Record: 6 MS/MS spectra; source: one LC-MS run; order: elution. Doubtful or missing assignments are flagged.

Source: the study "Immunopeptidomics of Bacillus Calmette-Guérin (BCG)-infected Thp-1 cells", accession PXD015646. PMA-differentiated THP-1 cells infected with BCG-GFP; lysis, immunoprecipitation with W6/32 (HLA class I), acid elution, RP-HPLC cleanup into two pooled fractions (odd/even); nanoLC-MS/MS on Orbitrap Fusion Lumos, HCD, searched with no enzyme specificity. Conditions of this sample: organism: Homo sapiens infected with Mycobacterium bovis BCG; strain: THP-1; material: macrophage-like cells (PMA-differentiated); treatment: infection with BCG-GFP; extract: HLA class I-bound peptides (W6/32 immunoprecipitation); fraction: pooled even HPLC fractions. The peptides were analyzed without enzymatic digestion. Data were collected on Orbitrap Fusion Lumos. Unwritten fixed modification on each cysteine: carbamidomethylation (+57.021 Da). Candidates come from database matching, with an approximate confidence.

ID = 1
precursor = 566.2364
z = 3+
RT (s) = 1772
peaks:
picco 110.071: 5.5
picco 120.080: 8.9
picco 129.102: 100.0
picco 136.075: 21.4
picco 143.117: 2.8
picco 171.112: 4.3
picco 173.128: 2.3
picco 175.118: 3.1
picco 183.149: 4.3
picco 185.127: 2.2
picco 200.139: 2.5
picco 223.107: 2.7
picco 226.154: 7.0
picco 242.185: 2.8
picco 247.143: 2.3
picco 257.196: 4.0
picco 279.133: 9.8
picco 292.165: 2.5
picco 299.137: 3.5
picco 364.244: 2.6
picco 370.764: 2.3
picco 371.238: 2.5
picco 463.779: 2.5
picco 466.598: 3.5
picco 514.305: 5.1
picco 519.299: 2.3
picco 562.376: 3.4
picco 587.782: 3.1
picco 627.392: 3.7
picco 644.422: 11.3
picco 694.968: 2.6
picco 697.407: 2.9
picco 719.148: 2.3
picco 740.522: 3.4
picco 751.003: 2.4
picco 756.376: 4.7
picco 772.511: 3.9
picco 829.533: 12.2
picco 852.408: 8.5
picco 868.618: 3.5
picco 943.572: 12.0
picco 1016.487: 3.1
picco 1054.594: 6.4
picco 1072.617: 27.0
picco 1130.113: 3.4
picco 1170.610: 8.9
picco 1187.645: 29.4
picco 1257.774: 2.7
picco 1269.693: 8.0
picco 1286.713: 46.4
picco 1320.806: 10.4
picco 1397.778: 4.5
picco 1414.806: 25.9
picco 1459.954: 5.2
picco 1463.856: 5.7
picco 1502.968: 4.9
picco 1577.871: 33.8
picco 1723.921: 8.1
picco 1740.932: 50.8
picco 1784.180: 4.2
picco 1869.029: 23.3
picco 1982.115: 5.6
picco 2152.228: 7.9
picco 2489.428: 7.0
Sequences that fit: none found
Observed mass: 1695.687 Da

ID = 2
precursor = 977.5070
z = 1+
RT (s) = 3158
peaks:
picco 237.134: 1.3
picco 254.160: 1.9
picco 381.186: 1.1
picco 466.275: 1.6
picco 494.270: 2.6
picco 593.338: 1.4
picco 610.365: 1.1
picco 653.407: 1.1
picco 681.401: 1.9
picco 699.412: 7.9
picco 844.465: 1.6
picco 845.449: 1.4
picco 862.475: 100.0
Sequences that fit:
1. DPTAVQPHL - 25%
Observed mass: 976.500 Da
Annotation:
y4: 494.270
y5: 593.338
y8-H2O: 844.465
y8-NH3: 845.449
y8: 862.475

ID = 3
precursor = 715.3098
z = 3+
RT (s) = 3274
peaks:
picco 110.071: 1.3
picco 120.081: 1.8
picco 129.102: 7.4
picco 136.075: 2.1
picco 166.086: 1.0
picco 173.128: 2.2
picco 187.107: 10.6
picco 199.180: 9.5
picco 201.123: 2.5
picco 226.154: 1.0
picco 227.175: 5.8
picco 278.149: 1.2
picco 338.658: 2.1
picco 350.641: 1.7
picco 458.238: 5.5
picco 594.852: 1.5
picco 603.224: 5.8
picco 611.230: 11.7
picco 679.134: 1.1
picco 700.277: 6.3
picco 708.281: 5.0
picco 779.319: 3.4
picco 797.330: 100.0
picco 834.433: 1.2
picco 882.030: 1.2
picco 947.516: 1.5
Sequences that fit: unknown
Observed mass: 2142.908 Da

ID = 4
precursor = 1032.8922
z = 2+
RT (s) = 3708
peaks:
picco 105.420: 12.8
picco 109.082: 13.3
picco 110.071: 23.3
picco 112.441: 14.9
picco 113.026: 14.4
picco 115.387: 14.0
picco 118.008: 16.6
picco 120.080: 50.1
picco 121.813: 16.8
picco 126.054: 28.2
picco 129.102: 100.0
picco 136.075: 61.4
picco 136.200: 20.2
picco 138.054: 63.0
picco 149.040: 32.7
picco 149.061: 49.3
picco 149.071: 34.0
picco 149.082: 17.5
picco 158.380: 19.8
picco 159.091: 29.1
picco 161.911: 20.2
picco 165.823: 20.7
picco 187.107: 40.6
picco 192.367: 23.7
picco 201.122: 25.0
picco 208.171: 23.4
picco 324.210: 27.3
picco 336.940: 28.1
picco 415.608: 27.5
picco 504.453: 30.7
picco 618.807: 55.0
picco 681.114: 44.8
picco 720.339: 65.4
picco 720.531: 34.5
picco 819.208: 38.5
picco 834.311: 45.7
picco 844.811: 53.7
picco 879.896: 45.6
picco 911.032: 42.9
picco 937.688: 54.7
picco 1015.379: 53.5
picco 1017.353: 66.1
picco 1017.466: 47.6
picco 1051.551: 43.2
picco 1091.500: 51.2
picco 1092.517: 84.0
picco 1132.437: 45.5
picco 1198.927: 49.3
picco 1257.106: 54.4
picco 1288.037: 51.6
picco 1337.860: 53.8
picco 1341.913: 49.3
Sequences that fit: unidentified
Observed mass: 2063.770 Da

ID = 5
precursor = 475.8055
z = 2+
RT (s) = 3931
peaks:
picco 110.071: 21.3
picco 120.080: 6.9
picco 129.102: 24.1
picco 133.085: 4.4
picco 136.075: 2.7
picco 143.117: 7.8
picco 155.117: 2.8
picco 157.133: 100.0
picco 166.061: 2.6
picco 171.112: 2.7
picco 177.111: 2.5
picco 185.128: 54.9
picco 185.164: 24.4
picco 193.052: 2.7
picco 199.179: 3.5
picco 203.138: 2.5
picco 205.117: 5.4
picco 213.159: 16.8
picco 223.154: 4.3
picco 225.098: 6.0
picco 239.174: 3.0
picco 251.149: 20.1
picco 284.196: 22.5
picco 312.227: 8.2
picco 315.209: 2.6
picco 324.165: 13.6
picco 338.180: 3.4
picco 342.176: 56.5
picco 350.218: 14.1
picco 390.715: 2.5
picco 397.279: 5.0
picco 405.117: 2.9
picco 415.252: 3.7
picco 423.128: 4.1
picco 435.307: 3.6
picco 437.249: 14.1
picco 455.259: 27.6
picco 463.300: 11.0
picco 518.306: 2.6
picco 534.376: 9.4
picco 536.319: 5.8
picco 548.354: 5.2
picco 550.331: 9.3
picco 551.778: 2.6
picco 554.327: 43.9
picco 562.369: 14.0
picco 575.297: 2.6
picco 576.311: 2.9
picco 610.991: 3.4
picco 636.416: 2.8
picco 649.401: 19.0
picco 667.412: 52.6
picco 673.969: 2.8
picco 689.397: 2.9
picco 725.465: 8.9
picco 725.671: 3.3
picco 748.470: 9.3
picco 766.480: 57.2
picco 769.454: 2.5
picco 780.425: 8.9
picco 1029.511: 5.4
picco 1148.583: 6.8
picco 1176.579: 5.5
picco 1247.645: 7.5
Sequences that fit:
1. AIVLVLHSV - 98%
Calculated mass: 949.5961 Da; Precursor error: +0.4 ppm; Explained intensity: 76%; Observed mass: 949.596 Da
Annotation:
Imm-H: 110.071
a2: 157.133
b2: 185.128
internal-IV-CO: 185.164
y2: 205.117
internal-IV: 213.159
internal-LH-CO: 223.154
internal-HS: 225.098
internal-LH: 251.149
b3: 284.196
internal-VLV: 312.227
y3-H2O: 324.165
internal-LHS: 338.180
y3: 342.176
internal-VLH: 350.218
b4: 397.279
y4-H2O: 437.249
y4: 455.259
internal-LVLH: 463.300
y5-H2O: 536.319
y5: 554.327
y6-H2O: 649.401
y6: 667.412
y7-H2O: 748.470
y7: 766.480

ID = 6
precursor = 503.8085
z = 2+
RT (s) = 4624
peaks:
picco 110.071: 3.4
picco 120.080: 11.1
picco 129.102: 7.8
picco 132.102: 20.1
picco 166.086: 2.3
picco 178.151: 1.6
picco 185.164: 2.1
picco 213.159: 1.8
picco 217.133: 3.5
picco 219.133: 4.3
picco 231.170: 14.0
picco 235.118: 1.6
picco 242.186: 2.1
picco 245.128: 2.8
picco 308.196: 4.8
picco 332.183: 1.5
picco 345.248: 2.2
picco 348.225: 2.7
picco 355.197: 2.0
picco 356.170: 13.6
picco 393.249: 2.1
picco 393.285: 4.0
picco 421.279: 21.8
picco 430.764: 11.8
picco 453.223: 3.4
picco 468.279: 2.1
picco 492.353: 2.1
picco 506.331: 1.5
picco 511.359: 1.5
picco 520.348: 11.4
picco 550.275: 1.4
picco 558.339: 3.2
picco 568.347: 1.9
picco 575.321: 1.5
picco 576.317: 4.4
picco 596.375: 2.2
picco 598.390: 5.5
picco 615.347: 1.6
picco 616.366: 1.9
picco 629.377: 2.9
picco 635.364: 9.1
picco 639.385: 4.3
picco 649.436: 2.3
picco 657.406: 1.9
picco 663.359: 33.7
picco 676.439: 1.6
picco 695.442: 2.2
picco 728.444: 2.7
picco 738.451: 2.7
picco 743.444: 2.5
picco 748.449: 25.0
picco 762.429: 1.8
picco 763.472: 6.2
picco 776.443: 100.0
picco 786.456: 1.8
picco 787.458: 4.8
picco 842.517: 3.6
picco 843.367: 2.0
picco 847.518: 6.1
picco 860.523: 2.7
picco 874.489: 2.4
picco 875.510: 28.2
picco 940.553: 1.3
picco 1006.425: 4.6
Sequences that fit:
1. FAHPPLLVL - 95%
Calculated mass: 1005.6011 Da; Precursor error: +1.3 ppm; Explained intensity: 70%; Observed mass: 1005.602 Da
Annotation:
Imm-H: 110.071
Imm-F: 120.080
y1: 132.102
y2-H2O: 213.159
y2: 231.170
internal-HP: 235.118
internal-PPL: 308.196
b6++: 332.183
b3: 356.170
internal-PPLL: 421.279
b4: 453.223
internal-PPLLV: 520.348
b5: 550.275
a6: 635.364
b6: 663.359
a7: 748.449
b7: 776.443
a8: 847.518
b8: 875.510
Further peaks fit a co-eluting peptide: FPSGIIKVF, 2+, precursor 504.30. Ions: y1 166.086, b2 245.128, y3 393.249, y4 506.331, b6 615.347, y6 676.439, b7 743.444, y7 763.472, y8 860.523